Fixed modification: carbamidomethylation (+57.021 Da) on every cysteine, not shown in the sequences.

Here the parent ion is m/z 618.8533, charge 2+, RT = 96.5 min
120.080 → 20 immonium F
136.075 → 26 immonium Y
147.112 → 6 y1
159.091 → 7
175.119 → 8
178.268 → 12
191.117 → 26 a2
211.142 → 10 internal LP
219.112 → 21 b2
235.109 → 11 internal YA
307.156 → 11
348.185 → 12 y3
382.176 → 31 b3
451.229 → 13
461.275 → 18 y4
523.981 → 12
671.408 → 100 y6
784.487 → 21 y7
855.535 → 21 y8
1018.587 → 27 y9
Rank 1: AFYALPLLSNK
Est. probability: 99%
Other candidates: -
Theoretical neutral mass: 1235.6914 Da
Precursor mass error: +0.5 ppm
Matched intensity: 85%
Cleavages seen: 7 of 10
Neutral mass: 1235.692 Da

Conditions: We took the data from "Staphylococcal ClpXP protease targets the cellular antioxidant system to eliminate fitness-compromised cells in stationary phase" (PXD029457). In terms of species, the sample is from Staphylococcus aureus. Peptides were generated by digestion with trypsin. The data come from Orbitrap Fusion Lumos.